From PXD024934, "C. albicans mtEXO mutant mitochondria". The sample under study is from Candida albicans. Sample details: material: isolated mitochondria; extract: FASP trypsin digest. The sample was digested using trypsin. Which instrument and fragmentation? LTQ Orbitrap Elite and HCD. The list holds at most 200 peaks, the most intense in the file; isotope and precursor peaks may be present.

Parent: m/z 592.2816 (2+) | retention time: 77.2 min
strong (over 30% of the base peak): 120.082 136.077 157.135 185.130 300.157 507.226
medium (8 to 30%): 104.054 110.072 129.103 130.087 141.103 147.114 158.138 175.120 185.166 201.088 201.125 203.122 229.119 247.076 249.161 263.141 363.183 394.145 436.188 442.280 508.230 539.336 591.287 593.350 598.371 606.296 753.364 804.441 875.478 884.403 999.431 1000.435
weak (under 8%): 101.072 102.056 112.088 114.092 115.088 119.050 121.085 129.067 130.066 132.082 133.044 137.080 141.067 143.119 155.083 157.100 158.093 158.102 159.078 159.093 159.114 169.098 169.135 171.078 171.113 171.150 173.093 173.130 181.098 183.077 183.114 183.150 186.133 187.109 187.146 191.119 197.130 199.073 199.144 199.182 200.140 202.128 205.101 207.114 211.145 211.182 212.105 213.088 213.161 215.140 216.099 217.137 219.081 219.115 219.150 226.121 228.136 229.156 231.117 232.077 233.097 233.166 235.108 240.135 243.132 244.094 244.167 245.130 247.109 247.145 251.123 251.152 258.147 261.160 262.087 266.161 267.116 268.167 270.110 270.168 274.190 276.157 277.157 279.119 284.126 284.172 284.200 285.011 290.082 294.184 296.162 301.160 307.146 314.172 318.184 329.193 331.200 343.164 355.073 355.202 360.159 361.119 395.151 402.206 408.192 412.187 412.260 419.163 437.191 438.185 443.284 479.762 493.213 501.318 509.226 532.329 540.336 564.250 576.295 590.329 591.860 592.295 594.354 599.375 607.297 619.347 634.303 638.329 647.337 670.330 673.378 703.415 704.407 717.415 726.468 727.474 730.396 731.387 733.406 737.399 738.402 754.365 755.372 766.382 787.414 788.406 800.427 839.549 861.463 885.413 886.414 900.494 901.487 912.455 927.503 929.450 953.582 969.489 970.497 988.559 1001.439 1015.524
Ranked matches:
1) AIDMFVAC(cam)EK: secure
Molecular formula: C51H82N12O16S2
Share of listed intensity explained: 39%
Backbone bonds with an ion: 8 of 9
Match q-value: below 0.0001
Protein: SEC14 cytosolic factor (SEC14, P46250)
Neutral mass: 1182.549 Da
Peak labels:
102.056: imm E
104.054: imm M
120.082: imm F
121.085: imm F+i
129.103: y1-H2O
130.087: y1-NH3
133.044: imm C(cam)
147.114: y1
157.135: a2
158.138: a2+i
185.130: b2
186.133: b2+i
258.147: y2-H2O
276.157: y2
300.157: b3
301.160: b3+i
318.184: int(FVA)
360.159: int(IDM)
361.119: int(AC(cam)E)
394.145: int(DMF)
395.151: int(DMF)+i
419.163: y3-NH3
436.188: y3
437.191: y3+i
493.213: int(DMFV)
507.226: y4
508.230: y4+i
606.296: y5
607.297: y5+i
753.364: y6
754.365: y6+i
755.372: y6+2i
884.403: y7
885.413: y7+i
886.414: y7+2i
999.431: y8
1000.435: y8+i
1001.439: y8+2i